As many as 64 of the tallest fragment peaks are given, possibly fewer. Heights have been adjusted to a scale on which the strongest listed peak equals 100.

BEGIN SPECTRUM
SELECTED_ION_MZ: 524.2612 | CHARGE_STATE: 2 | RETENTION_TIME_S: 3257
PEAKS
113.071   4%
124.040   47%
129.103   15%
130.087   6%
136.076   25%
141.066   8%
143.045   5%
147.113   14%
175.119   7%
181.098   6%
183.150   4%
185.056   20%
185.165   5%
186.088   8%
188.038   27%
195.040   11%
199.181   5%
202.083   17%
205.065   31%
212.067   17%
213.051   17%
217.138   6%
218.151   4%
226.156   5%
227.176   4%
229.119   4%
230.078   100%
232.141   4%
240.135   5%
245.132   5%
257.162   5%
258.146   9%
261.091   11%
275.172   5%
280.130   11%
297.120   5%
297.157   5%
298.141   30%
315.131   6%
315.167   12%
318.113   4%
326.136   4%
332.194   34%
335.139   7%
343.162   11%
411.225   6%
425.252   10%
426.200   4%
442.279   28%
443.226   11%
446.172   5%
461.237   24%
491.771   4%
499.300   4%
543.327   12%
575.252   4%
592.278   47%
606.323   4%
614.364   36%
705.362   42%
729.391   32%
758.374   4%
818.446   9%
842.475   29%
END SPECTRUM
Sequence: DNILMEGQK - 99%
PTMs: none
Molecular formula: C43H74N12O16S
Calculated mass: 1046.5066 Da
Share of listed intensity explained: 51%
Backbone bonds with an ion: 7 of 8
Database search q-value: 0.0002
Protein's organism: Fusobacterium nucleatum
Peak labels: 147.11 -> y1; 275.17 -> y2; 332.19 -> y3; 461.24 -> y4; 592.28 -> y5; 705.36 -> y6; 818.45 -> y7; 230.08 -> b2; 343.16 -> b3; 129.10 -> y1-H2O; 130.09 -> y1-NH3; 257.16 -> y2-H2O; 258.15 -> y2-NH3; 443.23 -> y4-H2O; 575.25 -> y5-NH3; 212.07 -> b2-H2O; 213.05 -> b2-NH3; 326.14 -> b3-NH3; 202.08 -> a2; 315.17 -> a3; 186.09 -> int(GQ); 199.18 -> int(IL-CO); 217.14 -> int(LM-CO); 227.18 -> int(IL); 245.13 -> int(LM); 261.09 -> int(ME); 297.12 -> int(EGQ-H2O); 315.13 -> int(EGQ); 318.11 -> int(MEG); 446.17 -> int(MEGQ)
Another precursor seems to contribute: GM[Oxidation]LDATPLGR (2+, m/z 523.77): 175.12 -> y1; 205.07 -> b2; 232.14 -> y2; 442.28 -> y4; 543.33 -> y5; 614.36 -> y6; 729.39 -> y7; 842.48 -> y8

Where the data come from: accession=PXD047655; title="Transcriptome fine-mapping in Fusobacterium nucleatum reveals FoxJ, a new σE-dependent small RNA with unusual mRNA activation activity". The sample is from Fusobacterium nucleatum subsp. nucleatum ATCC 23726. Proteolytic enzyme: trypsin. Spectra were recorded on Orbitrap Fusion using HCD fragmentation.